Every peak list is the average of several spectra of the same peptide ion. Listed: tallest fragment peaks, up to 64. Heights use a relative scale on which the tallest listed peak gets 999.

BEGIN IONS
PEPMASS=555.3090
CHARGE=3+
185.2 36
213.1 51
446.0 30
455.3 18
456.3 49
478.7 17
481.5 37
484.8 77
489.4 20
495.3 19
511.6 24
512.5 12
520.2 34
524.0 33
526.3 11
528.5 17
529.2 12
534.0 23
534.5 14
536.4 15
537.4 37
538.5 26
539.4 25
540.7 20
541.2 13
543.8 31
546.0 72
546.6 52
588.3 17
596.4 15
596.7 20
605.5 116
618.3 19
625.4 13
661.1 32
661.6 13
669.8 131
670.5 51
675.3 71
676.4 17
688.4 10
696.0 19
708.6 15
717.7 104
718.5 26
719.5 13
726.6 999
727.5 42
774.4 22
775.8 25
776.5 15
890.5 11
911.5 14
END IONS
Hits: {"LVLEVAQHVGENTVR": "99%"}
Mods: none; Theoretical neutral mass: 1662.9053 Da; Share of listed intensity explained: 64%; Cleavages seen: 9 of 14; From protein: ATP synthase subunit beta, mitochondrial (atp2, P22068)
What each peak is: y13^2+ 726.6, y12^2+ 669.8, y11^2+ 605.5, y13-H2O^2+ 717.7, y6 675.3, b2 213.1, y8^2+ 456.3, a2 185.2, y9^2+ 520.2, b10^2+ 524.0, b8^2+ 446.0, y7 774.4, y4 489.4, y6 isotope 676.4

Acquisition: Sample from Schizosaccharomyces pombe. Fragmented by CID. Fragment tolerance: 0.5 m/z.